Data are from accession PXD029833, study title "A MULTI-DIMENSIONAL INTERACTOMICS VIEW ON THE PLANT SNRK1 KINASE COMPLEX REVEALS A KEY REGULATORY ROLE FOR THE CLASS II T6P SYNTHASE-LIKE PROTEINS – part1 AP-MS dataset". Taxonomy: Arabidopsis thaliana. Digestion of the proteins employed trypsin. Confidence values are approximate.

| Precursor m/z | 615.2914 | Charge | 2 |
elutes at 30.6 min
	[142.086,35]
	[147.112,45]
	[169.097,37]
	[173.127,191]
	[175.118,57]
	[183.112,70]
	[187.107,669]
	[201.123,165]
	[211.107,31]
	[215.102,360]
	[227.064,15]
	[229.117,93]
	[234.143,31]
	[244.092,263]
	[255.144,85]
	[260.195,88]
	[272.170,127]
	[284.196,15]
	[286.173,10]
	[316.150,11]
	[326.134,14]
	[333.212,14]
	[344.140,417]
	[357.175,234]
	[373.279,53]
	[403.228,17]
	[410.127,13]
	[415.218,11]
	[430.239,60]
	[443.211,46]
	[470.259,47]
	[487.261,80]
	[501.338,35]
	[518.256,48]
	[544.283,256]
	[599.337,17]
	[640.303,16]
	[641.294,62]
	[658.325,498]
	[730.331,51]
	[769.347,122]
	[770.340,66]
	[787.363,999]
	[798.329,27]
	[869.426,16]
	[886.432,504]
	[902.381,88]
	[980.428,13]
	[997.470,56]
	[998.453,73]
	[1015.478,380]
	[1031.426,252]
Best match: DVEVENGGSAPR
How sure: 0.99
PTMs: none
Chemical formula: C49H80N16O21
Monoisotopic mass: 1228.5684 Da
Error: -0.1 ppm
Matched intensity: 77%
Cleavages seen: 9 of 11
Residues the ladder does not order: D1-V2, S9-A10
Fragment assignments: 175.118 = y1 +R; 272.170 = y2 +P; 430.239 = y4 +SA; 487.261 = y5 +G; 544.283 = y6 +G; 658.325 = y7 +N; 787.363 = y8 +E; 886.432 = y9 +V; 1015.478 = y10 +E; 215.102 = b2 +DV; 344.140 = b3 +E; 443.211 = b4 +V; 255.144 = y2-NH3; 641.294 = y7-NH3; 769.347 = y8-H2O; 770.340 = y8-NH3; 997.470 = y10-H2O; 998.453 = y10-NH3; 326.134 = b3-H2O; 187.107 = a2; 316.150 = a3; 415.218 = a4; 169.097 = int AP; 211.107 = int VE-H2O; 229.117 = int VE; 244.092 = int EN
Further peaks fit a co-eluting peptide: TVEDGPDDVER, charge 2, m/z 616.27; its peaks: 201.123 = b2; 403.228 = y3; 518.256 = y4; 730.331 = y6; 902.381 = y8; 1031.426 = y9